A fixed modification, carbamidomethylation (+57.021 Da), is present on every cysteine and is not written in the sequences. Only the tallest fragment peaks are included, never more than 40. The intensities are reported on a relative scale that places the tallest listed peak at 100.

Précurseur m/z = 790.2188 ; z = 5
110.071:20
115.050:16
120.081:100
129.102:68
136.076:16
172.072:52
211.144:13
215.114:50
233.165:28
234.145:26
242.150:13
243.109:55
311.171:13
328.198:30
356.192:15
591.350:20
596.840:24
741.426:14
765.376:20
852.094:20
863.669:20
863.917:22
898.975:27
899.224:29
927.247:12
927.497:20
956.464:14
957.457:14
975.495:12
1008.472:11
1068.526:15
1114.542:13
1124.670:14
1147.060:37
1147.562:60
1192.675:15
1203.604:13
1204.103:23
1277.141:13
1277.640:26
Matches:
1. GGGALSAVAATKSPIIFIGTGEHIDDFEPFKTQPFISK	90%
Molecular formula: C182H280N44O54 | Precursor mass error: +1.5 ppm | Intensity explained: 66% | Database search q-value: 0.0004 | Taxon: Homo sapiens | Observed mass: 3946.058 Da | Stretches of unproven order: S6-I16, G19-E28, P29-Q33, P34-I36, S37-K38
Ions assigned:
ion	m/z
immonium F	120.08
y1-H2O	129.10
y20^2+ M+1	1147.56
b4	243.11
b3	172.07
a4	215.11
y20^2+	1147.06
a5	328.20
y2	234.15
y22^2+ M+1	1277.64
y10^2+	596.84
y21^2+ M+1	1204.10
y5	591.35
immonium H	110.07
b2	115.05
b5	356.19
y10	1192.68
y21^2+	1203.60
y22^2+	1277.14
int. GAL	242.15

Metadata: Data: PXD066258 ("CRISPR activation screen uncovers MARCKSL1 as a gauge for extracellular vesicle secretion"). Sampled organism(s): Homo sapiens. The study asks how cells balance plasma membrane budding and late endosome fusion in extracellular vesicle release, following up a CRISPRa screen that identified MARCKSL1 as a regulator of CD63 surface display. These runs are gel bands from TurboID proximity biotinylation pull-downs used to find MARCKSL1 interaction partners in human cells. Protein digestion was performed with trypsin. Dissociation method: HCD.